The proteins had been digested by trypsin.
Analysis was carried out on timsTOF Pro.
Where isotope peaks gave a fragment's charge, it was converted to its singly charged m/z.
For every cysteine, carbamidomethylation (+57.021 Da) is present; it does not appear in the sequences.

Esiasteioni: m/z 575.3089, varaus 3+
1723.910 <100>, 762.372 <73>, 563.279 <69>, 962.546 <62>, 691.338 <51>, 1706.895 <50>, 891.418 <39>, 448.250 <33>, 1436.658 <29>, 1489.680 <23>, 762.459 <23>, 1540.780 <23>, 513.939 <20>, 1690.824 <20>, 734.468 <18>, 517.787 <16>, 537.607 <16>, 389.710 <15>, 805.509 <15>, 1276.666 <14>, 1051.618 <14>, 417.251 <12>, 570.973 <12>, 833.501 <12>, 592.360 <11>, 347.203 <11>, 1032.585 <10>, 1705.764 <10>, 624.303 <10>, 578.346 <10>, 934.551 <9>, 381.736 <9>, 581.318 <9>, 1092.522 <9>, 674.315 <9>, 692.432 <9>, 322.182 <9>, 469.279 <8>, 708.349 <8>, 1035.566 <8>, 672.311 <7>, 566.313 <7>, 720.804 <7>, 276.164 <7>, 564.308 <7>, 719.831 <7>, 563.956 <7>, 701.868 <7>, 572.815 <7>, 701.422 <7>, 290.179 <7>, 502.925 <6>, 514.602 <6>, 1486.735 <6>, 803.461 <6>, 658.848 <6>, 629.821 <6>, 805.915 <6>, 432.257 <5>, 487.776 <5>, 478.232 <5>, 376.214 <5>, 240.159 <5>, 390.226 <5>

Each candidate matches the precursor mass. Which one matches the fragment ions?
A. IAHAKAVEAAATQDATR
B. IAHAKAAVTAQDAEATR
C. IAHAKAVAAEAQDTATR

C (IAHAKAVAAEAQDTATR). In terms of matched b and y ions, the counts are 9 for A, 10 for B and 18 for C.

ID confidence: high
Peak labels: 276.164 (y2), 347.203 (y3), 448.250 (y4), 563.279 (y5), 691.338 (y6), 762.372 (y7), 891.418 (y8), 701.868 (y14^2+), 805.915 (y16^2+), 322.182 (b3), 592.360 (b6), 762.459 (b8), 381.736 (b8^2+), 833.501 (b9), 417.251 (b9^2+), 962.546 (b10), 581.318 (b12^2+), 1276.666 (b13), 674.315 (y6-NH3), 572.815 (b12-NH3^2+), 629.821 (b13-H2O^2+), 734.468 (a8), 805.509 (a9), 934.551 (a10), 1723.910 (precursor)